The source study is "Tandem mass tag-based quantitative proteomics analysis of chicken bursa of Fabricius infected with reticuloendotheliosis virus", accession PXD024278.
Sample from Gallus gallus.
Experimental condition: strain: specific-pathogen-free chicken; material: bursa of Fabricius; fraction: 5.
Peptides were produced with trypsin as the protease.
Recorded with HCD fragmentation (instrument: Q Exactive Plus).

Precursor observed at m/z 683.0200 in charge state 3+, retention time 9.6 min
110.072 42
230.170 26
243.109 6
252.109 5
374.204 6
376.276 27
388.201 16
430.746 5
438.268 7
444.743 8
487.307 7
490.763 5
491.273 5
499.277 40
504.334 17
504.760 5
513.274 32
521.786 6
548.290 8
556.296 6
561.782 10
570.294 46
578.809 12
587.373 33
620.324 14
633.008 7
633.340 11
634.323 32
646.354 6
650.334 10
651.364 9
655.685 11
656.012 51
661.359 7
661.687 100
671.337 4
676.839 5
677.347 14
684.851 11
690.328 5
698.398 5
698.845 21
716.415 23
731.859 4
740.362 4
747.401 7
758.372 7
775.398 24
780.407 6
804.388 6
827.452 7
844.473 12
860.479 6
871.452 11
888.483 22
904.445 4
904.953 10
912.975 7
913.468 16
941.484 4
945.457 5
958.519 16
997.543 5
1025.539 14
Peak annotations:
110.072,H immonium
230.170,whole tag
243.109,int. NQ
252.109,int. HN
376.276,y(1)
388.201,b(4)++
444.743,b(5)++
487.307,y(2)-NH3
504.334,y(2)
504.760,b(6)-NH3++
513.274,b(6)++
561.782,b(7)-NH3++
570.294,b(7)++
587.373,y(3)-CH4SO
634.323,b(8)++
646.354,b(3)
651.364,y(3)
661.687,parent-CH4SO+++
677.347,parent-NH3+++
690.328,b(9)-NH3++
698.845,b(9)++
716.415,y(4)-CH4SO
747.401,a(4)
758.372,b(4)-NH3
775.398,b(4)
780.407,y(4)
844.473,y(5)-CH4SO
860.479,a(5)
871.452,b(5)-NH3
888.483,b(5)
958.519,y(6)-CH4SO
997.543,a(6)
1025.539,b(6)
Interpretation: [TMT6plex]-RMEELHNQEM[Oxidation]QK[TMT6plex] - 99%
Chemical formula: C79[13C]8H145N23[15N]2O27S2
Calculated monoisotopic mass: 2046.0392 Da
Mass error: -0.5 ppm
Intensity explained: 67%
Precursor neutral mass: 2046.038 Da
Residues the ladder does not order: R1-E3